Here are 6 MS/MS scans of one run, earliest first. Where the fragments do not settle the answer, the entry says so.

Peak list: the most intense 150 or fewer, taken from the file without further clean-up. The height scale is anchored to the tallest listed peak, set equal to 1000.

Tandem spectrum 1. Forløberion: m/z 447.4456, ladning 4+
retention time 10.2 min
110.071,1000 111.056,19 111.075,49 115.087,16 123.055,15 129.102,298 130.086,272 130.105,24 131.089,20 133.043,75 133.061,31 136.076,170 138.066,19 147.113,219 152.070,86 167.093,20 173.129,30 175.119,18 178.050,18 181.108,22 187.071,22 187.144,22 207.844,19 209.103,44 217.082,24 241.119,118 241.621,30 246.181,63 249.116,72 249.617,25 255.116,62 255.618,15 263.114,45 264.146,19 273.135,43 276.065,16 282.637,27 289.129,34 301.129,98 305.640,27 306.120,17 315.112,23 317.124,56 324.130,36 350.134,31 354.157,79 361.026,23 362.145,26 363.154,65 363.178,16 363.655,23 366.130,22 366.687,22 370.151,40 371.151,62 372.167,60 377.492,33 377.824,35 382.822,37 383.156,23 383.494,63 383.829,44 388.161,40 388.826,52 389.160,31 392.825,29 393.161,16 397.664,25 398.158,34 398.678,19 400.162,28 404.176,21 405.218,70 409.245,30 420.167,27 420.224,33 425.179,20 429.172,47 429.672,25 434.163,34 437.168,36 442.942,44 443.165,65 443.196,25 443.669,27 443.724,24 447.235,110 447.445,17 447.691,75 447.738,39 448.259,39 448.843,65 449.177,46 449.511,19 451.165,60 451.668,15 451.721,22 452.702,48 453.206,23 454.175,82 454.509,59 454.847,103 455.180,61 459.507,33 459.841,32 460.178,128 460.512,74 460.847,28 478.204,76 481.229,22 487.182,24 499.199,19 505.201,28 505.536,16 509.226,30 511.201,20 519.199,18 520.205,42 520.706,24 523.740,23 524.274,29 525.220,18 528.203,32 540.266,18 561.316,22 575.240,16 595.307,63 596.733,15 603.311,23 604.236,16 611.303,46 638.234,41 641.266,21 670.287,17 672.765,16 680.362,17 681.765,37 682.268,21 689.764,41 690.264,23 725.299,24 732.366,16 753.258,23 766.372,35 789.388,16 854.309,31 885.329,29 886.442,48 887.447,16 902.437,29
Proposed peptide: no peptide assigned
Observed mass: 1785.753 Da

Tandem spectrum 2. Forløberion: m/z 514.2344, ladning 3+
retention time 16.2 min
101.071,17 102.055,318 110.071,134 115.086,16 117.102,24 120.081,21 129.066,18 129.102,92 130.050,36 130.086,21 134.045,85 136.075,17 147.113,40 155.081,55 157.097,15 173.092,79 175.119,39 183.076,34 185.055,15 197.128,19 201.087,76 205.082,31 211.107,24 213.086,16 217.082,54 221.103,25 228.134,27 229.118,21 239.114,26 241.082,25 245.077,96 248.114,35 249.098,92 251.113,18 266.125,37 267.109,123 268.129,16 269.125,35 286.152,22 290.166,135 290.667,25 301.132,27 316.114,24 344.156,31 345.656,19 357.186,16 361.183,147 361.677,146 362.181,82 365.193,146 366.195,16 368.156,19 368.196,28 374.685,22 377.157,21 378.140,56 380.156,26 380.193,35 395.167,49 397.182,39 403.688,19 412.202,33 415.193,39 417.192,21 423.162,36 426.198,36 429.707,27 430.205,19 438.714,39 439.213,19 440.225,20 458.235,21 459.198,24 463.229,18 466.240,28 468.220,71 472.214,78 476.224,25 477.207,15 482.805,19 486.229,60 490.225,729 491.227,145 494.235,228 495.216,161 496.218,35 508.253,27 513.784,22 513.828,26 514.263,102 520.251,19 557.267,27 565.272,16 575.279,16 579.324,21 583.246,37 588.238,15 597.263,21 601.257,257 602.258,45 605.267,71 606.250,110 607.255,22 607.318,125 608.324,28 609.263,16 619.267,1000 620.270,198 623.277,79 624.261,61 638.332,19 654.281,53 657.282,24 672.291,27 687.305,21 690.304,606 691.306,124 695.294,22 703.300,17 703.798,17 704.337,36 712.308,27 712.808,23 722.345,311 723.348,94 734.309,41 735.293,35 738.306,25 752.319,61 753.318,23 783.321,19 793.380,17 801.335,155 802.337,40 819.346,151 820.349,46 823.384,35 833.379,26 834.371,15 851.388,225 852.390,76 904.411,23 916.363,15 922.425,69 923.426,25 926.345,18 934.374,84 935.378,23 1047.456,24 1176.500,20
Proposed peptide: VQHELDEAEERAD
Est. probability: 99%
Calculated monoisotopic mass: 1539.6801 Da
Intensity explained: 76%
Bond coverage: 11 of 12
Observed mass: 1539.681 Da
Residues whose order the peaks leave open: V1-Q2
Fragment annotation: [(101.071, "immonium Q"), (102.055, "immonium E"), (110.071, "immonium H"), (134.045, "y1"), (173.092, "int(EA-CO)"), (183.076, "int(EA-H2O)"), (201.087, "int(EA)"), (205.082, "y2"), (211.107, "b2-NH3"), (217.082, "int(DE-CO)"), (228.134, "b2"), (229.118, "int(LD)"), (239.114, "int(HE-CO)"), (245.077, "int(DE)"), (249.098, "int(HE-H2O)"), (266.125, "int(QH)"), (267.109, "int(HE)"), (286.152, "int(ER)"), (301.132, "y5-H2O 2+"), (316.114, "int(DEA)"), (344.156, "y3-NH3"), (345.656, "y6 2+"), (357.186, "int(ERA)"), (361.183, "y3"), (361.677, "b6 2+"), (362.181, "int(HEL-H2O)"), (365.193, "b3"), (366.195, "b3 iso1"), (377.157, "int(QHE-H2O)"), (380.193, "int(HEL)"), (395.167, "int(QHE)"), (397.182, "int(EER-H2O)"), (415.193, "int(EER)"), (417.192, "b7-H2O 2+"), (426.198, "b7 2+"), (466.240, "a4"), (472.214, "y4-H2O"), (476.224, "b4-H2O"), (477.207, "b4-NH3"), (486.229, "int(AEER)"), (490.225, "y4"), (491.227, "y4 iso1"), (494.235, "b4"), (495.216, "int(HELD)"), (496.218, "int(HELD) iso1"), (508.253, "int(QHEL)"), (579.324, "a5"), (601.257, "y5-H2O"), (602.258, "y5-H2O iso1"), (607.318, "b5"), (608.324, "b5 iso1"), (619.267, "y5"), (620.270, "y5 iso1"), (657.282, "y11 2+"), (672.291, "y6-H2O"), (690.304, "y6"), (691.306, "y6 iso1"), (712.308, "y12-H2O 2+"), (712.808, "y12-H2O 2+ iso1"), (722.345, "b6"), (723.348, "b6 iso1"), (801.335, "y7-H2O"), (802.337, "y7-H2O iso1"), (819.346, "y7"), (820.349, "y7 iso1"), (833.379, "b7-H2O"), (851.388, "b7"), (852.390, "b7 iso1"), (904.411, "b8-H2O"), (916.363, "y8-H2O"), (922.425, "b8"), (923.426, "b8 iso1"), (934.374, "y8"), (935.378, "y8 iso1"), (1047.456, "y9"), (1176.500, "y10")]

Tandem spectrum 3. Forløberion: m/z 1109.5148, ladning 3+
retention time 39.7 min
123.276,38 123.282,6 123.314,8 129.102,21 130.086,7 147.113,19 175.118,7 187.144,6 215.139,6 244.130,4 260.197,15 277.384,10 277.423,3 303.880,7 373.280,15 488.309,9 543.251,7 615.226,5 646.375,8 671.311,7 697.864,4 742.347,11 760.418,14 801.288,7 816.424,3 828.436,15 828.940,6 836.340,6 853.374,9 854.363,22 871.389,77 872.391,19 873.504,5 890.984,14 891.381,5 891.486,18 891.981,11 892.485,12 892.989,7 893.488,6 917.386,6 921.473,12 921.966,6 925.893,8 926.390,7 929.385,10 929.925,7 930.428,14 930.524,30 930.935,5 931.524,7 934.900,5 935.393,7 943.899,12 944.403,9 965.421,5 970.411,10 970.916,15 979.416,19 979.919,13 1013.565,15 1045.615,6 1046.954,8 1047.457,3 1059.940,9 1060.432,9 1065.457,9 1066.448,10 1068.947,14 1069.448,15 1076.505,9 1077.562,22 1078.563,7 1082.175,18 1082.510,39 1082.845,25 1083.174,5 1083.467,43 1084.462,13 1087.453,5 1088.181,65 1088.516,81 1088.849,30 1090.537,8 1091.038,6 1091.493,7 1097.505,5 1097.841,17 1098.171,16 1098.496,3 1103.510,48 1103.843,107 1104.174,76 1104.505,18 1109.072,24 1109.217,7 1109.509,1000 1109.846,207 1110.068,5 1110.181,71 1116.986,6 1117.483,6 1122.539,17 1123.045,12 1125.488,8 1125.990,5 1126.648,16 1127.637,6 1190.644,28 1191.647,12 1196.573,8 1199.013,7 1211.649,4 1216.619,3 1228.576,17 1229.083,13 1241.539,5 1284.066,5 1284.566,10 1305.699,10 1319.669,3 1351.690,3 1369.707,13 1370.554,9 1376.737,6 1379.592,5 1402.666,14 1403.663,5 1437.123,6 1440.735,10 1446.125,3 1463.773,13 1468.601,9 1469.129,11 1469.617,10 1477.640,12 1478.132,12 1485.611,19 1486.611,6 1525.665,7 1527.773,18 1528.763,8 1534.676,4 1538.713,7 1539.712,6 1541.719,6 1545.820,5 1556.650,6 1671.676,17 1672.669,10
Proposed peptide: QREEQAEPDGTEDADKSAYLM[Dioxidation]GLNSADLLK
Est. probability: 90%
Calculated monoisotopic mass: 3325.5256 Da
Intensity explained: 71%
Bond coverage: 20 of 29
Protein: Myosin-6 (MYH6, P13533)
Species: Homo sapiens
Observed mass: 3325.523 Da
Residues whose order the peaks leave open: Q1-E4, P8-D9, G10-T11, E12-D13, Y19-M21, S25-A26
Fragment annotation: [(129.102, "y1-H2O"), (130.086, "y1-NH3"), (147.113, "y1"), (187.144, "y3 2+"), (244.130, "int(DK)"), (260.197, "y2"), (373.280, "y3"), (488.309, "y4"), (543.251, "b4"), (615.226, "int(PDGTED)"), (646.375, "y6"), (671.311, "b5"), (742.347, "b6"), (760.418, "y7"), (828.436, "y15 2+"), (828.940, "y15 2+ iso1"), (836.340, "b15 2+"), (853.374, "b7-H2O"), (854.363, "b7-NH3"), (871.389, "b7"), (872.391, "b7 iso1"), (873.504, "y8"), (891.381, "b16-H2O 2+"), (921.473, "y17 2+"), (930.524, "y9"), (931.524, "y9 iso1"), (934.900, "b17-H2O 2+"), (935.393, "b17-NH3 2+"), (943.899, "b17 2+"), (944.403, "b17 2+ iso1"), (970.411, "b18-H2O 2+"), (970.916, "b18-NH3 2+"), (979.416, "b18 2+"), (979.919, "b18 2+ iso1"), (1065.457, "b9-H2O"), (1066.448, "b9-NH3"), (1083.467, "b9"), (1084.462, "b9 iso1"), (1103.510, "parent-H2O 3+"), (1103.843, "parent-NH3 3+"), (1104.174, "parent-NH3 3+ iso1"), (1104.505, "parent-NH3 3+ iso2"), (1109.509, "parent 3+"), (1109.846, "parent 3+ iso1"), (1110.181, "parent 3+ iso2"), (1122.539, "y21 2+"), (1123.045, "y21 2+ iso1"), (1199.013, "b21 2+"), (1228.576, "y23 2+"), (1229.083, "y23 2+ iso1"), (1241.539, "b11"), (1284.066, "b23 2+"), (1284.566, "b23 2+ iso1"), (1351.690, "y12-H2O"), (1369.707, "y12"), (1440.735, "y13"), (1469.129, "b27-NH3 2+"), (1477.640, "b27 2+"), (1478.132, "b27 2+ iso1"), (1485.611, "b13"), (1486.611, "b13 iso1"), (1525.665, "b28-NH3 2+"), (1527.773, "y14"), (1556.650, "b14"), (1671.676, "b15"), (1672.669, "b15 iso1")]

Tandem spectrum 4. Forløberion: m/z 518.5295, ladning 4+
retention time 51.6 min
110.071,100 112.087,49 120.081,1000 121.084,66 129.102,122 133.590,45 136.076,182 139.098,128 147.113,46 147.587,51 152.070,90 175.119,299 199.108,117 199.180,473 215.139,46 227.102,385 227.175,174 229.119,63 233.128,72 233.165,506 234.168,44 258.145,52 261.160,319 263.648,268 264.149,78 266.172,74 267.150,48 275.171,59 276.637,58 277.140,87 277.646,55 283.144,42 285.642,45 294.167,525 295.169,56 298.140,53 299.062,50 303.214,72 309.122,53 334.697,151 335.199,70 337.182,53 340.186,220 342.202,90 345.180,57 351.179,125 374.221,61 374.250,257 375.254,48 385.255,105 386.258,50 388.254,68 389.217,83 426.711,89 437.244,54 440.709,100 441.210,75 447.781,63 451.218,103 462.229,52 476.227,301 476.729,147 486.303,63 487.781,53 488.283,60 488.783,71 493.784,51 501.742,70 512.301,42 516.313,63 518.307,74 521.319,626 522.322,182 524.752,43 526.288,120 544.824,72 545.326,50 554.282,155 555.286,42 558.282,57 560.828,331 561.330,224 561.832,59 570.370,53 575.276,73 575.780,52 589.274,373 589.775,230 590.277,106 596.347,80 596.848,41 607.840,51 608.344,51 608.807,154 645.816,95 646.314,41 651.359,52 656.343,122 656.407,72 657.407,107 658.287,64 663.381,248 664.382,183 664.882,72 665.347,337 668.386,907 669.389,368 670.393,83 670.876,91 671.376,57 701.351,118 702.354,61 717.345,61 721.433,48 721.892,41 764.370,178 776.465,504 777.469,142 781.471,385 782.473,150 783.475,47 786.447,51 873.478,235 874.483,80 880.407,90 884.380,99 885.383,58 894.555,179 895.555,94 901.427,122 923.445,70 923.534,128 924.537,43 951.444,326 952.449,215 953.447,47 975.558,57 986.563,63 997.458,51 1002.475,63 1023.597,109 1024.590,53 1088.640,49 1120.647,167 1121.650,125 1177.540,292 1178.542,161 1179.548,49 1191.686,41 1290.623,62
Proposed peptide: unassigned
Observed mass: 2070.089 Da

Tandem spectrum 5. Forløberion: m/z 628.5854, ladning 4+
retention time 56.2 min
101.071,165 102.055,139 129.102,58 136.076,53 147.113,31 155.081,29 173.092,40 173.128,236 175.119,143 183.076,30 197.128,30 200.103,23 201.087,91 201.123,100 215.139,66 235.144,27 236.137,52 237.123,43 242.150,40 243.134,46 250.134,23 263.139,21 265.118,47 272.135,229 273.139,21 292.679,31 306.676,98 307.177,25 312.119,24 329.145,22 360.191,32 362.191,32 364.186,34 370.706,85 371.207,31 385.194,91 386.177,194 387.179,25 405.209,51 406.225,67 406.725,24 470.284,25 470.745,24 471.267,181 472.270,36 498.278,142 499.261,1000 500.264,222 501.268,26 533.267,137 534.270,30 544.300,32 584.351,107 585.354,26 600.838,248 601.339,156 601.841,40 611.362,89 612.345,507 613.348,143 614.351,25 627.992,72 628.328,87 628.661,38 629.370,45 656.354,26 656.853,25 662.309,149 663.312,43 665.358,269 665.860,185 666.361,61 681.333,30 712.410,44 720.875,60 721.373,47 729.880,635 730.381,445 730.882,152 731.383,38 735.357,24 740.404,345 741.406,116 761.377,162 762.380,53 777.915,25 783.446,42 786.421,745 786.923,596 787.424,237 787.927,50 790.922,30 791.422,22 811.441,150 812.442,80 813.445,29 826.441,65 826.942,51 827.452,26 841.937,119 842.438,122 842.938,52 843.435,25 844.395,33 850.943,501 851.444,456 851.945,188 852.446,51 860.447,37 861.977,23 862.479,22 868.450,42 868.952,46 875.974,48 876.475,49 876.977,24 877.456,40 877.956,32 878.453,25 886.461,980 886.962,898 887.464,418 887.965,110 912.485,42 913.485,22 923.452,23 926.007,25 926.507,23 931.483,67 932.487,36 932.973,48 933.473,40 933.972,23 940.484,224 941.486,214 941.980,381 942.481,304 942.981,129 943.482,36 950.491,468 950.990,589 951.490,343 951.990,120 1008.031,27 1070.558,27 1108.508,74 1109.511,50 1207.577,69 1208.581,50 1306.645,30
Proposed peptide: RN[Deamidated]NLLQAELEELRAVVEQTER
Est. probability: 85%
Calculated monoisotopic mass: 2510.3089 Da
Intensity explained: 89%
Bond coverage: 18 of 20
Observed mass: 2510.312 Da
Residues whose order the peaks leave open: R1-N2, T19-E20
Fragment annotation: [(101.071, "immonium Q"), (102.055, "immonium E"), (173.092, "int(AE-CO)"), (175.119, "y1"), (183.076, "int(AE-H2O)"), (200.103, "int(QA)"), (201.087, "int(AE)"), (215.139, "int(EL-CO)"), (242.150, "int(LQ)"), (243.134, "int(EL)"), (250.134, "b4 2+"), (272.135, "b2"), (273.139, "b2 iso1"), (306.676, "b5 2+"), (307.177, "b5 2+ iso1"), (329.145, "int(QAE)"), (362.191, "b6-NH3 2+"), (370.706, "b6 2+"), (371.207, "b6 2+ iso1"), (386.177, "b3"), (387.179, "b3 iso1"), (405.209, "y3"), (406.225, "b7 2+"), (406.725, "b7 2+ iso1"), (470.745, "b8 2+"), (471.267, "a4"), (472.270, "a4 iso1"), (499.261, "b4"), (500.264, "b4 iso1"), (501.268, "b4 iso2"), (533.267, "y4"), (534.270, "y4 iso1"), (544.300, "y9 2+"), (584.351, "a5"), (585.354, "a5 iso1"), (600.838, "y10 2+"), (601.339, "y10 2+ iso1"), (601.841, "y10 2+ iso2"), (612.345, "b5"), (613.348, "b5 iso1"), (614.351, "b5 iso2"), (656.354, "y11-H2O 2+"), (656.853, "y11-H2O 2+ iso1"), (662.309, "y5"), (663.312, "y5 iso1"), (665.358, "y11 2+"), (665.860, "y11 2+ iso1"), (666.361, "y11 2+ iso2"), (712.410, "a6"), (720.875, "y12-H2O 2+"), (721.373, "y12-H2O 2+ iso1"), (729.880, "y12 2+"), (730.381, "y12 2+ iso1"), (730.882, "y12 2+ iso2"), (731.383, "y12 2+ iso3"), (740.404, "b6"), (741.406, "b6 iso1"), (761.377, "y6"), (762.380, "y6 iso1"), (777.915, "y13-NH3 2+"), (783.446, "a7"), (786.421, "y13 2+"), (786.923, "y13 2+ iso1"), (787.424, "y13 2+ iso2"), (787.927, "y13 2+ iso3"), (790.922, "b13 2+"), (791.422, "b13 2+ iso1"), (811.441, "b7"), (812.442, "b7 iso1"), (813.445, "b7 iso2"), (826.441, "b14 2+"), (826.942, "b14 2+ iso1"), (841.937, "y14-H2O 2+"), (842.438, "y14-H2O 2+ iso1"), (842.938, "y14-H2O 2+ iso2"), (843.435, "y14-H2O 2+ iso3"), (850.943, "y14 2+"), (851.444, "y14 2+ iso1"), (851.945, "y14 2+ iso2"), (852.446, "y14 2+ iso3"), (860.447, "y7"), (875.974, "b15 2+"), (876.475, "b15 2+ iso1"), (876.977, "b15 2+ iso2"), (877.456, "y15-H2O 2+"), (877.956, "y15-H2O 2+ iso1"), (878.453, "y15-H2O 2+ iso2"), (886.461, "y15 2+"), (886.962, "y15 2+ iso1"), (887.464, "y15 2+ iso2"), (887.965, "y15 2+ iso3"), (912.485, "a8"), (913.485, "a8 iso1"), (923.452, "b8-NH3"), (931.483, "y8"), (932.487, "y8 iso1"), (940.484, "b8"), (941.486, "b8 iso1"), (941.980, "y16-NH3 2+"), (942.481, "y16-NH3 2+ iso1"), (942.981, "y16-NH3 2+ iso2"), (943.482, "y16-NH3 2+ iso3"), (950.491, "y16 2+"), (950.990, "y16 2+ iso1"), (951.490, "y16 2+ iso2"), (951.990, "y16 2+ iso3"), (1070.558, "y9-NH3")]

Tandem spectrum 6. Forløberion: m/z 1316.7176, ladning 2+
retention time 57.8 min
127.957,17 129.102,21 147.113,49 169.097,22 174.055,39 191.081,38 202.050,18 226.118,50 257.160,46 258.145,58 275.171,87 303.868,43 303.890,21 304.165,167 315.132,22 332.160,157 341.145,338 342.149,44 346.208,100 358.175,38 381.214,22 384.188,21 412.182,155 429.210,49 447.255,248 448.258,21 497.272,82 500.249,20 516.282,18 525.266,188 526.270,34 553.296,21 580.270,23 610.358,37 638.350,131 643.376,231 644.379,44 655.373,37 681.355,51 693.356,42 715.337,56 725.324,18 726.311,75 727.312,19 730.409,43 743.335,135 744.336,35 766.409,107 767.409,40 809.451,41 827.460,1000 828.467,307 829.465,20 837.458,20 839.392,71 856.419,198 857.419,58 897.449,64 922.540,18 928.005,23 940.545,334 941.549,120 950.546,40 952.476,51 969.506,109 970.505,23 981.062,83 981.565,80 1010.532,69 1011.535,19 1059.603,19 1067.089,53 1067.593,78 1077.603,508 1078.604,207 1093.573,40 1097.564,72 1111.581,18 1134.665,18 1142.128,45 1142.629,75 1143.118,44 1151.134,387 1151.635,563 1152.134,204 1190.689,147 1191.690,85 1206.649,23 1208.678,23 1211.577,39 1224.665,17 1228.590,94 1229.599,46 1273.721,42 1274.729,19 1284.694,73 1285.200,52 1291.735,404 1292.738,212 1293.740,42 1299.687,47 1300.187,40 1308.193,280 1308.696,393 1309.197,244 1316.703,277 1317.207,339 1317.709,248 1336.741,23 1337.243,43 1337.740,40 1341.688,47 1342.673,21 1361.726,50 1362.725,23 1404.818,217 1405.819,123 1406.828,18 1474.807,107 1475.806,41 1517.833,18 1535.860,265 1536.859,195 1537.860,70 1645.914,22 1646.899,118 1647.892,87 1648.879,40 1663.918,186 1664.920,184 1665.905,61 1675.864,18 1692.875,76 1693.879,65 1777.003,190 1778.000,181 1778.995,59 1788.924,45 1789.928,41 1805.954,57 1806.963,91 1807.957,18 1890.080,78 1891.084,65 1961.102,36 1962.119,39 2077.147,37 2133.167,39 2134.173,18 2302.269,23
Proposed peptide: W[Dioxidation]LPAGDALLQMITIHLPSPVTAQK
Est. probability: 90%
Calculated monoisotopic mass: 2631.4094 Da
Intensity explained: 85%
Bond coverage: 20 of 23
Protein: Elongation factor 2 (EEF2, P13639)
Species: Homo sapiens
Observed mass: 2631.421 Da
Residues whose order the peaks leave open: W1-L2, G5-D6, P19-V20
Fragment annotation: [(129.102, "y1-H2O"), (147.113, "y1"), (169.097, "int(PA)"), (191.081, "a1"), (226.118, "int(PAG)"), (257.160, "y2-H2O"), (258.145, "y2-NH3"), (275.171, "y2"), (304.165, "a2"), (315.132, "int(AGDA)"), (332.160, "b2"), (341.145, "int(PAGD)"), (342.149, "int(PAGD) iso1"), (346.208, "y3"), (381.214, "int(PSPV)"), (412.182, "int(PAGDA)"), (429.210, "b3"), (447.255, "y4"), (448.258, "y4 iso1"), (497.272, "int(PVTAQ)"), (500.249, "b4"), (525.266, "int(PAGDAL)"), (526.270, "int(PAGDAL) iso1"), (553.296, "int(PSPVTA)"), (643.376, "y6"), (644.379, "y6 iso1"), (715.337, "a7"), (725.324, "b7-H2O"), (730.409, "y7"), (743.335, "b7"), (744.336, "b7 iso1"), (809.451, "y8-H2O"), (827.460, "y8"), (828.467, "y8 iso1"), (829.465, "y8 iso2"), (856.419, "b8"), (857.419, "b8 iso1"), (922.540, "y9-H2O"), (940.545, "y9"), (941.549, "y9 iso1"), (969.506, "b9"), (970.505, "b9 iso1"), (981.062, "y18 2+"), (981.565, "y18 2+ iso1"), (1059.603, "y10-H2O"), (1067.089, "y20 2+"), (1067.593, "y20 2+ iso1"), (1077.603, "y10"), (1078.604, "y10 iso1"), (1097.564, "b10"), (1142.128, "y22-H2O 2+"), (1142.629, "y22-NH3 2+"), (1151.134, "y22 2+"), (1151.635, "y22 2+ iso1"), (1152.134, "y22 2+ iso2"), (1190.689, "y11"), (1191.690, "y11 iso1"), (1211.577, "b11-NH3"), (1228.590, "b11"), (1229.599, "b11 iso1"), (1273.721, "y12-H2O"), (1274.729, "y12-H2O iso1"), (1291.735, "y12"), (1292.738, "y12 iso1"), (1293.740, "y12 iso2"), (1308.193, "parent-NH3 2+"), (1308.696, "parent-NH3 2+ iso1"), (1309.197, "parent-NH3 2+ iso2"), (1316.703, "parent 2+"), (1317.207, "parent 2+ iso1"), (1317.709, "parent 2+ iso2"), (1341.688, "b12"), (1404.818, "y13"), (1405.819, "y13 iso1"), (1406.828, "y13 iso2"), (1535.860, "y14"), (1536.859, "y14 iso1"), (1537.860, "y14 iso2"), (1645.914, "y15-H2O"), (1646.899, "y15-NH3"), (1647.892, "y15-NH3 iso1"), (1663.918, "y15"), (1664.920, "y15 iso1"), (1692.875, "b15"), (1693.879, "b15 iso1"), (1777.003, "y16"), (1778.000, "y16 iso1"), (1778.995, "y16 iso2"), (1788.924, "b16-NH3"), (1789.928, "b16-NH3 iso1"), (1805.954, "b16"), (1806.963, "b16 iso1"), (1807.957, "b16 iso2"), (1890.080, "y17"), (1891.084, "y17 iso1"), (2133.167, "y20"), (2134.173, "y20 iso1")]

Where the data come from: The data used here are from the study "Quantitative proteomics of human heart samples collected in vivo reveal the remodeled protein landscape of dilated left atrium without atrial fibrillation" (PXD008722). The sample was sourced from Homo sapiens. The sample: material: right atrium biopsy; clinical group: mitral valve regurgitation; fraction: 7. The protease here was trypsin. Note that the data were acquired on Q Exactive with HCD fragmentation.